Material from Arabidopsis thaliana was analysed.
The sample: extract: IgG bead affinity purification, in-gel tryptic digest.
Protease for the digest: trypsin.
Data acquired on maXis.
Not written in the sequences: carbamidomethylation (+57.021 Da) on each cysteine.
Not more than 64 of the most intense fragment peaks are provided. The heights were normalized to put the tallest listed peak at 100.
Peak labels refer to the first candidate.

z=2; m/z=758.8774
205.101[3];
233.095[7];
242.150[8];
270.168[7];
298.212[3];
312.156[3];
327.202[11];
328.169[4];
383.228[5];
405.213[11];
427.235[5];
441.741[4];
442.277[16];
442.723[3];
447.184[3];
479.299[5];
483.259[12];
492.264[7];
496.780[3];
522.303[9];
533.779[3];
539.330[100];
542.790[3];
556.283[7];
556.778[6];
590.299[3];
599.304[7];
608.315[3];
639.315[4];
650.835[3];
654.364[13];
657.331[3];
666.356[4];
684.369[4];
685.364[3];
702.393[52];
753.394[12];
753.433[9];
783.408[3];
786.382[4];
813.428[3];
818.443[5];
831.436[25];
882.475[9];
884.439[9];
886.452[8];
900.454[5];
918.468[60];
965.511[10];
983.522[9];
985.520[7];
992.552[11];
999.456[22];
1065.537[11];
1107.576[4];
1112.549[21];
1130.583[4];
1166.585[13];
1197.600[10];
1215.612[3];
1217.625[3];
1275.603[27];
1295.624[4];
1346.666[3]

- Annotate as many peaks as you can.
  m/z 666.36: y(5)+
m/z 753.39: y(6)+
m/z 884.44: y(7)+
m/z 442.72: y(7)++
m/z 999.46: y(8)+
m/z 1112.55: y(9)+
m/z 556.78: y(9)++
m/z 1275.60: y(10)+
m/z 242.15: b(2)+
m/z 405.21: b(3)+

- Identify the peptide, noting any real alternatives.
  {"LQYIDMSTNYIR": "99%"}